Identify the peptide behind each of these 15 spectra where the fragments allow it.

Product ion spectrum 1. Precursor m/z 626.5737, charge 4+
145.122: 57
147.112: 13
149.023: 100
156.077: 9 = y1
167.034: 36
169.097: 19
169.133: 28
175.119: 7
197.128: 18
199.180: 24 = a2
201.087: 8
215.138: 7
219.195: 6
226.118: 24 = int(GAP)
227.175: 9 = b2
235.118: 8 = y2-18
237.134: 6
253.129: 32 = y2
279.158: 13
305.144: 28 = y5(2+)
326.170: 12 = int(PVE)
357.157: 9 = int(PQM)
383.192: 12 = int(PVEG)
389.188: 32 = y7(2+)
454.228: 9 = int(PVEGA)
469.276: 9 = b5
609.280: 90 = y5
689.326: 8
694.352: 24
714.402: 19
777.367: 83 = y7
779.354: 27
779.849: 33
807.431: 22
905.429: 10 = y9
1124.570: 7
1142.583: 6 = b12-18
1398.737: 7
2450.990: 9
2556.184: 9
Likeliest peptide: ILGGQLMSVSSSLPVEGAPAPQMPH (0.90)
Modified residues: none | Intensity explained: 46% | Bonds covered: 7 of 24 | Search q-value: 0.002

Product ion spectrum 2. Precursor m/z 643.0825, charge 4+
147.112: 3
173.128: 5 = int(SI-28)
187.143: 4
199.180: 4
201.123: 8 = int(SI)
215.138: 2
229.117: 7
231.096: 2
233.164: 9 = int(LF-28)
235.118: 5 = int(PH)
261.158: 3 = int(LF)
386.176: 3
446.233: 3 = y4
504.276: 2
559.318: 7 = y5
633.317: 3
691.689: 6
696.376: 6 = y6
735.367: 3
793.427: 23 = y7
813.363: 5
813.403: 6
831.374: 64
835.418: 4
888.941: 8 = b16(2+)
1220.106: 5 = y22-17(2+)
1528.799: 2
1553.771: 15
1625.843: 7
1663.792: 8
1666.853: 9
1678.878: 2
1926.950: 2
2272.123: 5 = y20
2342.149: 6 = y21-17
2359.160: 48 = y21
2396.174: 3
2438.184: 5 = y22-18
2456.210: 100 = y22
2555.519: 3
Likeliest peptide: IPSAELRPLFSILEGDPHISSPR plus a calcium ion in place of two protons (+37.947 Da), site not determined (0.40); something else (0.60)

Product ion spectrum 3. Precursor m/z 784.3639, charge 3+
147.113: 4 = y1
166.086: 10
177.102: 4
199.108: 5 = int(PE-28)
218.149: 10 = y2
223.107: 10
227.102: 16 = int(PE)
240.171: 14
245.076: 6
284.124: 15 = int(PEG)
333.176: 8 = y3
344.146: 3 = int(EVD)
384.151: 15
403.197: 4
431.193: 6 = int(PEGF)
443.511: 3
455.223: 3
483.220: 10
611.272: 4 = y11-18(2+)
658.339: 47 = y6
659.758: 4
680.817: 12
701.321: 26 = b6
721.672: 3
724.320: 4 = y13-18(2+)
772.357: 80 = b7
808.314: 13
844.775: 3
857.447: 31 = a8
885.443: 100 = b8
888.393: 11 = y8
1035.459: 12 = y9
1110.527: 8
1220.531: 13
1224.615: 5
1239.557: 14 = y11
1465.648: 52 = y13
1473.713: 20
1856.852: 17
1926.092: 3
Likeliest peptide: RENTAEALPEGFFDDPEVDAK with an M+1 precursor (0.99)
Modified residues: none | Intensity explained: 71% | Bonds covered: 10 of 20 | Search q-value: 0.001

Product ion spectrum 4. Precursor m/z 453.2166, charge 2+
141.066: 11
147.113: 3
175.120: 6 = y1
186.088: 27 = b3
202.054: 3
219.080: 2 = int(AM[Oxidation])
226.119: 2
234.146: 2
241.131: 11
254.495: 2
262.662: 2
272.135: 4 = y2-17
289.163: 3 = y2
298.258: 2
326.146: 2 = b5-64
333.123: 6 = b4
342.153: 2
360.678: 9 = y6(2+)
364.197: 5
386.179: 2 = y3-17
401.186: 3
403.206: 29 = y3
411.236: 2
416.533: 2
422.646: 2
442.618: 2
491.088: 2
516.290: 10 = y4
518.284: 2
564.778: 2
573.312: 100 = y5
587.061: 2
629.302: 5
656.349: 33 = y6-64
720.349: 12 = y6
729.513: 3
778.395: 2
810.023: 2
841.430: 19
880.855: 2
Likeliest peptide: GGAM[Oxidation]GINNR (0.99)
Modified residues: oxidation on M4 | Intensity explained: 71% | Bonds covered: 6 of 8 | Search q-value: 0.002

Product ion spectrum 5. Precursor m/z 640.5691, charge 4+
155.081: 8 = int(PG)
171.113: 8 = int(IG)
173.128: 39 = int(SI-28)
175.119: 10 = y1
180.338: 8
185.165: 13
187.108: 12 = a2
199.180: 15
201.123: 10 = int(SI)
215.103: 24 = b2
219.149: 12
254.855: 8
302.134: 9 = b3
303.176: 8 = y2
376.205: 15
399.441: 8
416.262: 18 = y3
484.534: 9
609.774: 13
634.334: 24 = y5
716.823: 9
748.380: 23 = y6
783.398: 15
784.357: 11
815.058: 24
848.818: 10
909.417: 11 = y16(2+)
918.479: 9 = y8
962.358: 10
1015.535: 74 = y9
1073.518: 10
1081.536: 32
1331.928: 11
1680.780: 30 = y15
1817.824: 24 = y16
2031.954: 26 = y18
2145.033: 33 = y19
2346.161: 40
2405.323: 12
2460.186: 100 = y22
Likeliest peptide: VDSILLTHIGDDNLPGINSMLQR with a calcium ion in place of two protons (+37.947 Da); the site is not settled (0.90)

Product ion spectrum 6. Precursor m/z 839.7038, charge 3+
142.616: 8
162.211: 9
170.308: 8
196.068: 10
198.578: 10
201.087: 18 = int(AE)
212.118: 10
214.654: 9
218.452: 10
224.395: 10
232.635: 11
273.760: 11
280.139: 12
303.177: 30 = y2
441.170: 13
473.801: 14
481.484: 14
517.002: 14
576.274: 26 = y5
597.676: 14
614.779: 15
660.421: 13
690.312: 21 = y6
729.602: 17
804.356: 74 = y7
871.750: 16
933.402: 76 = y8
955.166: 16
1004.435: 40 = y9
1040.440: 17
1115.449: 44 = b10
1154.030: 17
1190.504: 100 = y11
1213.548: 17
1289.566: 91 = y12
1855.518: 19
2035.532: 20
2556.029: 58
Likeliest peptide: EIAEQADEDNIVDAAENNSGEQR (0.90)
Modified residues: none | Intensity explained: 56% | Bonds covered: 9 of 22 | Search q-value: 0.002

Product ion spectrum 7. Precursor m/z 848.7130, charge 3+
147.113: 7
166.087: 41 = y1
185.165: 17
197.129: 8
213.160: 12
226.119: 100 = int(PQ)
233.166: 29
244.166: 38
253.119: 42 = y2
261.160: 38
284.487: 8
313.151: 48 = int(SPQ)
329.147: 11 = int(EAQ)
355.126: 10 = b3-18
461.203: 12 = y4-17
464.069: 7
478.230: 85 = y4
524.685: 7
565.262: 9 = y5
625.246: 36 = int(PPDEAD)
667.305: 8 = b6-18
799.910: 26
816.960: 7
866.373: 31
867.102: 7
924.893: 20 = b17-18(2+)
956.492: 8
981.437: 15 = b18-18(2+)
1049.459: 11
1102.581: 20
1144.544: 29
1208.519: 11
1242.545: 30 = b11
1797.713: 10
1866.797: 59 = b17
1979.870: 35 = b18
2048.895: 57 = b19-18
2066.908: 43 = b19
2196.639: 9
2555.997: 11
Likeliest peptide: ENEAQLPHHGEPPDEADLSPQSF (0.90)
Modified residues: none | Intensity explained: 65% | Bonds covered: 6 of 22 | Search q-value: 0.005

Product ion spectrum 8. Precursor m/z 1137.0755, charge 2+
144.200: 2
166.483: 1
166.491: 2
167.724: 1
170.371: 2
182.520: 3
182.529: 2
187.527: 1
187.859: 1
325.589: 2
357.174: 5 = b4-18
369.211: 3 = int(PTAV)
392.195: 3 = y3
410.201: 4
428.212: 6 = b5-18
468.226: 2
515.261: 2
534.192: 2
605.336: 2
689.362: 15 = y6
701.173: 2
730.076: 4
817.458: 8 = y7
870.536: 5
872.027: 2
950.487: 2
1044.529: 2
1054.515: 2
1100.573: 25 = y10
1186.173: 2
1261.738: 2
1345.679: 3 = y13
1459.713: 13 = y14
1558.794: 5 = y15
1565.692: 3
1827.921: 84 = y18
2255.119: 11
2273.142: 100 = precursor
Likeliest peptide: SVTSAPTAVNSSAPADKPLSNMK (0.90)
Modified residues: none | Intensity explained: 80% | Bonds covered: 8 of 22 | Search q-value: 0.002

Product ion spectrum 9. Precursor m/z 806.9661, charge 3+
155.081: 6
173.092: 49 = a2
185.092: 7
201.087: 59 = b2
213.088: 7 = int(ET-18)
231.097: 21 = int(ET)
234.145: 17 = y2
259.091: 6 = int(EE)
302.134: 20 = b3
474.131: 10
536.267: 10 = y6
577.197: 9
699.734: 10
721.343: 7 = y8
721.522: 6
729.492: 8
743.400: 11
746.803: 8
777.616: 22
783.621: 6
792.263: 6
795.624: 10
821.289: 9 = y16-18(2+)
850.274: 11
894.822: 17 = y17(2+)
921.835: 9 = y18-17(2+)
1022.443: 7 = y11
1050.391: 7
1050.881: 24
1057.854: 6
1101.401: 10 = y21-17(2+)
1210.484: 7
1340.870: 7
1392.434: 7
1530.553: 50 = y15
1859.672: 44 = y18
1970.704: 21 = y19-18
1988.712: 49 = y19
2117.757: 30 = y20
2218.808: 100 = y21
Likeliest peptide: AETEEAEEPEEDGEDNASGSASK with a calcium ion in place of two protons (+37.947 Da); the site is not settled (0.40); something else (0.60)

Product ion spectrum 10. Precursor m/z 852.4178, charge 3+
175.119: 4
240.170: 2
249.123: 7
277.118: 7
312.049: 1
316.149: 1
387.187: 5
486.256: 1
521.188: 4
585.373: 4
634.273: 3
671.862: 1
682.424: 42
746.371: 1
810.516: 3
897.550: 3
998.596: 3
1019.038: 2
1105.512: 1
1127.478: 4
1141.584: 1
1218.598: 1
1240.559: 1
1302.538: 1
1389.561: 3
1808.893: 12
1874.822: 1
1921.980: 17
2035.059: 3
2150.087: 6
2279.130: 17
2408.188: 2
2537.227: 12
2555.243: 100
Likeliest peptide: unknown

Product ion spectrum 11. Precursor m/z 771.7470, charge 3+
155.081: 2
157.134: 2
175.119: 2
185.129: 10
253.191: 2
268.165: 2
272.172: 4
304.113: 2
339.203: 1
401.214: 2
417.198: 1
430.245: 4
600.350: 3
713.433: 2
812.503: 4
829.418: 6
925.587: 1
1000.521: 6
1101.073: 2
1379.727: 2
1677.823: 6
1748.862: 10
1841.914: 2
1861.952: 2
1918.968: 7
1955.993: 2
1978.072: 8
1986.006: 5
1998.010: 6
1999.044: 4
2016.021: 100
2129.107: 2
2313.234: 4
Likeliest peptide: none found

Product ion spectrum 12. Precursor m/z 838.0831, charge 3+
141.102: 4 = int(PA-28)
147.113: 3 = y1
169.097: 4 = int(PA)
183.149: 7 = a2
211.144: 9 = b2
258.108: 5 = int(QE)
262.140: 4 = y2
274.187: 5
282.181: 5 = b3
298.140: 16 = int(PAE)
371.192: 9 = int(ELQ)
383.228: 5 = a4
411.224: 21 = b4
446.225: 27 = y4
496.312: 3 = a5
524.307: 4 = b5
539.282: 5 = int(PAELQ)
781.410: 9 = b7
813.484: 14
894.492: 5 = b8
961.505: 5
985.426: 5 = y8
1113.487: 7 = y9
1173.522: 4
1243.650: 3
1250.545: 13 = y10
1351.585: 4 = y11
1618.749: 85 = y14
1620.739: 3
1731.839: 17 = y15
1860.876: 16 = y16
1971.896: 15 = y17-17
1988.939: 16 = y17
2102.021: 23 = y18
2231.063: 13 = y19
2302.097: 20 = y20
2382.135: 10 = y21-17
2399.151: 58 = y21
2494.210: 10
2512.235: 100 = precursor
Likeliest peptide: LPAELQELPGLTHQYW[Dioxidation]SAPSDK (0.85); something else (0.15)
Modified residues: dioxidation on W16 | Intensity explained: 93% | Bonds covered: 15 of 21

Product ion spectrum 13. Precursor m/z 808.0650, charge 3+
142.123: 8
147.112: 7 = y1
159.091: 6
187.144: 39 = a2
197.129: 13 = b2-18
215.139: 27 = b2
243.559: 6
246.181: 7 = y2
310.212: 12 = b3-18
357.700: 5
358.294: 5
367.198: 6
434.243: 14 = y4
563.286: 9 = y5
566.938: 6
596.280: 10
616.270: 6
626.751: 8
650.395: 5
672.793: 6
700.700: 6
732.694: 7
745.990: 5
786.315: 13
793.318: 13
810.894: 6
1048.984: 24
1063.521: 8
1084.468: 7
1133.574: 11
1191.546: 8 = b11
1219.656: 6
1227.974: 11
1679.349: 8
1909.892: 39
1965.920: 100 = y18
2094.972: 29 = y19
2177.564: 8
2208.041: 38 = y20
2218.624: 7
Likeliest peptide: ITLEGPTEDVNVAQEQIEGMVK + a sodium ion in place of a proton (+21.982 Da) (site open) (0.40); something else (0.60)

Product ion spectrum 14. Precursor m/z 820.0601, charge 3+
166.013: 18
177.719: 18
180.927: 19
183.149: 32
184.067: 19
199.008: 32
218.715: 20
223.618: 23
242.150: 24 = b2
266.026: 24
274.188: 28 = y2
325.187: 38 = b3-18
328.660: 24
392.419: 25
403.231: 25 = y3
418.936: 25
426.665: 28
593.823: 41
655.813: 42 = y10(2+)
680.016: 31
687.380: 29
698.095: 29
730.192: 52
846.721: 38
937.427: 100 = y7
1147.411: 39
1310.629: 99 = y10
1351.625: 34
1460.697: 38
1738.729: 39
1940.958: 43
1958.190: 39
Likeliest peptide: IQTLPSEYDTPLYFEEEEVR (0.90)
Modified residues: none | Intensity explained: 32% | Bonds covered: 5 of 19 | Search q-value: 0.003

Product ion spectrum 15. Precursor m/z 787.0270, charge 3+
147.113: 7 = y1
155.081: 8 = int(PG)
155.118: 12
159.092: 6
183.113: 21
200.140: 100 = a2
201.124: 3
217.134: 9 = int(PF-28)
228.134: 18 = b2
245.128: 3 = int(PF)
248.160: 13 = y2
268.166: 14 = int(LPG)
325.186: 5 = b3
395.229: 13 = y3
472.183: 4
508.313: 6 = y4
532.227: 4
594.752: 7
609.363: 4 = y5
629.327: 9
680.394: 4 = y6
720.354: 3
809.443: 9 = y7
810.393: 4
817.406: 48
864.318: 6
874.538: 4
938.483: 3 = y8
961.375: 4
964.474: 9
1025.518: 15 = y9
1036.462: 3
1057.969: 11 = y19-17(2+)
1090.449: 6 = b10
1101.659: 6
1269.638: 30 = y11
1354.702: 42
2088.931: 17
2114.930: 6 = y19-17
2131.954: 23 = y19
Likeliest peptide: NLPGLVQEGEPFSEEATLFTK with an iron(III) ion in place of three protons (+52.911 Da) (unlocalised) (0.90)

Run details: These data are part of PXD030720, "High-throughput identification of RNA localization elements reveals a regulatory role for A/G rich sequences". Source organism: Mus musculus. Desthiobiotinylated in vitro transcribed RNA probes on streptavidin beads incubated with differentiated CAD or N2a cell lysate; eluates TCA-precipitated, microwave-assisted trypsin digestion; nanoAcquity UPLC with Q Exactive, HCD; MaxQuant label-free. Proteins were digested with trypsin. Analysis was carried out on Q Exactive HF. Fragments with a clear isotope pattern were recalculated as singly charged ions.